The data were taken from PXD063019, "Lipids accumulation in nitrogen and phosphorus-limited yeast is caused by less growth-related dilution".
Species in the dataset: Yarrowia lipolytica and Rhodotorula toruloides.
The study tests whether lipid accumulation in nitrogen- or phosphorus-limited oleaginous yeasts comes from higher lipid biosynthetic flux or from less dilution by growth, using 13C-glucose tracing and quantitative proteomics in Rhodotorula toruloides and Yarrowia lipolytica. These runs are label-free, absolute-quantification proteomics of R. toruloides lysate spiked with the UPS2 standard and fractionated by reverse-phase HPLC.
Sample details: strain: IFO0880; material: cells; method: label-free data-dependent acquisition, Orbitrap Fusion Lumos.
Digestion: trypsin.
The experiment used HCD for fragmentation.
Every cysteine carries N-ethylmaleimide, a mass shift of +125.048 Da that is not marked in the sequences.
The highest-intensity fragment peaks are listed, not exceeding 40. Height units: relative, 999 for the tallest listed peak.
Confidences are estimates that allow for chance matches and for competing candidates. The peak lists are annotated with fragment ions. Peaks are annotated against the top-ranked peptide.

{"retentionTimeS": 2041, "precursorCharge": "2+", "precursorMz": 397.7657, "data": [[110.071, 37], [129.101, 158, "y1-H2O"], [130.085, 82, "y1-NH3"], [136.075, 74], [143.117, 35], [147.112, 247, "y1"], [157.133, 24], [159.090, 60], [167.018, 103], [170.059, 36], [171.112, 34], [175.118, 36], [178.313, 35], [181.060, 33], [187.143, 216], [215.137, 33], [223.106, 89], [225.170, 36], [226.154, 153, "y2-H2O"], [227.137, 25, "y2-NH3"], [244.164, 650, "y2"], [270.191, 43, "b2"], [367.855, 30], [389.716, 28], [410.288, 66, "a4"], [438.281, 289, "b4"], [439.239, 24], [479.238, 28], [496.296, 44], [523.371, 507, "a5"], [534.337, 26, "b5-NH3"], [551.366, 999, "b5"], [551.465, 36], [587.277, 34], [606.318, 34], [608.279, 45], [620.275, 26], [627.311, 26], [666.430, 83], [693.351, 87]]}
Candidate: RLPALPK 0.90
Mods: none | Chemical formula: C37H67N11O8 | Precursor mass error: -0.7 ppm | Intensity explained: 70% | Bond coverage: 4 of 6 | Residues the ladder does not order: R1-L2, P3-A4